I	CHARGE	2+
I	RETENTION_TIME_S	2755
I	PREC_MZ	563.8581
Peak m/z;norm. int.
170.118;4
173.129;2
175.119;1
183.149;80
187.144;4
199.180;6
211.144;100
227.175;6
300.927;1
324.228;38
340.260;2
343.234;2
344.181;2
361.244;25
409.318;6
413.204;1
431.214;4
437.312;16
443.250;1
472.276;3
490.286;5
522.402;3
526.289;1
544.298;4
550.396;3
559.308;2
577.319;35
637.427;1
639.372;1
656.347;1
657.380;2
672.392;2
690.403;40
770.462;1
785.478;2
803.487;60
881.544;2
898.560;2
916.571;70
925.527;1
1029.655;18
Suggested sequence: PLILLSEK(+86.04)K (likely); PLLLLSEK(+86.04)K (unlikely)
Mass alone cannot separate the I and L versions.
Neutral mass: 1125.702 Da
Marked peaks, taking the likeliest candidate: 183.149 a2, 199.180 LI-CO internal, 211.144 b2, 227.175 LI internal, 324.228 b3, 340.260 LIL internal, 343.234 y2-H2O, 344.181 EK(+86.04) internal, 361.244 y2, 409.318 a4, 413.204 SEK(+86.04)-H2O internal, 431.214 SEK(+86.04) internal, 437.312 b4, 443.250 LLSE internal, 472.276 y3-H2O, 490.286 y3, 522.402 a5, 544.298 LSEK(+86.04) internal, 550.396 b5, 559.308 y4-H2O, 577.319 y4, 637.427 b6, 672.392 y5-H2O, 690.403 y5, 785.478 y6-H2O, 803.487 y6, 898.560 y7-H2O, 916.571 y7, 1029.655 y8

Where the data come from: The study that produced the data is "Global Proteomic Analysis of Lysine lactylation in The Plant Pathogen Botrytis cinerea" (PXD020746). Experimental condition: organism: Botrytis cinerea; strain: B05.10; material: mycelium; genotype: wild type; medium: YEPD; extract: anti-lactyllysine enriched tryptic peptides. The peptides result from digestion with trypsin. Mass spectrometer: Q Exactive HF. Fragmentation method: HCD.